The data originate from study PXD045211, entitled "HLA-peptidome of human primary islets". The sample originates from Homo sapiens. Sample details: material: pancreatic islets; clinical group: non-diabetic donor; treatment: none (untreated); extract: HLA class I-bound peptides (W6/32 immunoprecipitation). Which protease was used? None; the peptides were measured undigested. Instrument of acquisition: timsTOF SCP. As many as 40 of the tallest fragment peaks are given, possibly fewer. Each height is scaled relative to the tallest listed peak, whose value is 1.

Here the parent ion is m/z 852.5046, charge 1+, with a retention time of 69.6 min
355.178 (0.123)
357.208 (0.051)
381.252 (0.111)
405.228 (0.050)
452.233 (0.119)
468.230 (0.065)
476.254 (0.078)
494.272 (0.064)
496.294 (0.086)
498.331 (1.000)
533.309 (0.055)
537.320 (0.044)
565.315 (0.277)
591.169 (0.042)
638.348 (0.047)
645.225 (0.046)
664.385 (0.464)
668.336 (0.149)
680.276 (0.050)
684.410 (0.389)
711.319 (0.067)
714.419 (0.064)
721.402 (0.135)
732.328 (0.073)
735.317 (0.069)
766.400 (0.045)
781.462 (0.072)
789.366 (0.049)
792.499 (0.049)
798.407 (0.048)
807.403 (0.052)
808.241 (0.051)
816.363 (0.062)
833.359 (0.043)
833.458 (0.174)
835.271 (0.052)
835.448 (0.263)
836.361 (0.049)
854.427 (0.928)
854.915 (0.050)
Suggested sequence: APWPIVGL (99%)
Modifications: none | Chemical formula: C43H65N9O9 | Error: +8.0 ppm | Share of listed intensity explained: 49% | Bonds covered: 7 of 7 | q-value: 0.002 | Protein match: Transmembrane protein 245 (TMEM245, Q9H330) | Taxon: Homo sapiens | Neutral mass: 851.497 Da | Stretches of unproven order: none
Identified fragments: b_3 at 355.178; b_4 at 452.233; int PWPI at 494.272; int WPIV at 496.294; y_5 at 498.331; a_5 at 537.320; b_5 at 565.315; b_6 at 664.385; y_6 at 684.410; b_7 at 721.402; y_7 at 781.462